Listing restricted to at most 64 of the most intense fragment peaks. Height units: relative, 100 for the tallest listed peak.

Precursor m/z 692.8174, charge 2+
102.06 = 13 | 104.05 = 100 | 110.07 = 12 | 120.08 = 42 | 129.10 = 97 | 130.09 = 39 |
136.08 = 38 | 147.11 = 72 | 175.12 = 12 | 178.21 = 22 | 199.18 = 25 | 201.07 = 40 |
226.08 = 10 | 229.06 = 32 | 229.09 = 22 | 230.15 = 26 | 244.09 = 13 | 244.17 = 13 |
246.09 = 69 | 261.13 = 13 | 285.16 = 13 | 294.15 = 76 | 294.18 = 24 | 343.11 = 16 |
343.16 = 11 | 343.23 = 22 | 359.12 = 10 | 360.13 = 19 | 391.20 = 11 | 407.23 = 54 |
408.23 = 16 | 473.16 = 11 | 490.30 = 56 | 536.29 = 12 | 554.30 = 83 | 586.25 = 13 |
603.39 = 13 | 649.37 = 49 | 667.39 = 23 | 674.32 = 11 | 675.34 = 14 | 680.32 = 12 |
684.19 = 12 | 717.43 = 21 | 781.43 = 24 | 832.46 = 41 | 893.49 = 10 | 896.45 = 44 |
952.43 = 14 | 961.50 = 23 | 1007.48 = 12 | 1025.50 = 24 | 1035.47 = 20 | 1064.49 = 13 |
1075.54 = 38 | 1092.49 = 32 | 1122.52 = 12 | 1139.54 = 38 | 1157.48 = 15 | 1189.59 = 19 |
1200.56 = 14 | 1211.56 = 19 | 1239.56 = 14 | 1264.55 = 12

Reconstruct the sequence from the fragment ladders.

The precursor ion at m/z 692.8174 carries charge 2+, so its neutral mass is 1383.620 Da.

y series, read from the C-terminus, beginning at water plus a proton (19.018):
y1 147.11: +128.09 = K
y2 294.15: +147.04 = M(+15.99)
y3 407.23: +113.08 = L/I
y4 554.30: +147.07 = F
y5 667.39: +113.09 = L/I
y6 781.43: +114.04 = N
y7 896.45: +115.02 = D
y8 1025.50: +129.05 = E
y9 1139.54: +114.04 = N
From the last y ion up to MH+: 245.09 = a gap that fits M + N (order open)

Start at 1.007 (a proton) and follow the b series from the N-terminus:
b2 246.09: +245.08 = a gap that fits M + N (order open)
b3 360.13: +114.04 = N

Putting the steps together: <245.08>NEDNLFLM(ox)K. This is not a full sequence. I and L are not distinguished.

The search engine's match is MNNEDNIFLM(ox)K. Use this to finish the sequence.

MN weighs 245.083, for the gap of 245.08.
Whole peptide: calculated 1383.616 Da, measured 1383.620.

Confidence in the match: firm
Interpreted peaks: 147.11 = y1, 294.15 = y2, 407.23 = y3, 554.30 = y4, 667.39 = y5, 781.43 = y6, 896.45 = y7, 1025.50 = y8, 1139.54 = y9, 246.09 = b2, 360.13 = b3, 129.10 = y1-H2O, 130.09 = y1-NH3, 230.15 = y2-CH4SO, 343.23 = y3-CH4SO, 490.30 = y4-CH4SO, 536.29 = y4-H2O, 603.39 = y5-CH4SO, 717.43 = y6-CH4SO, 832.46 = y7-CH4SO, 961.50 = y8-CH4SO, 1007.48 = y8-H2O, 1075.54 = y9-CH4SO, 1122.52 = y9-NH3, 1189.59 = y10-CH4SO, 229.06 = b2-NH3, 343.11 = b3-NH3, 226.08 = int. NE-H2O, 229.09 = int. NN, 244.09 = int. NE, 261.13 = int. LM(ox), 343.16 = int. DNI, 359.12 = int. NED, 473.16 = int. NNED, 102.06 = imm(E), 104.05 = imm(M), 120.08 = imm(F)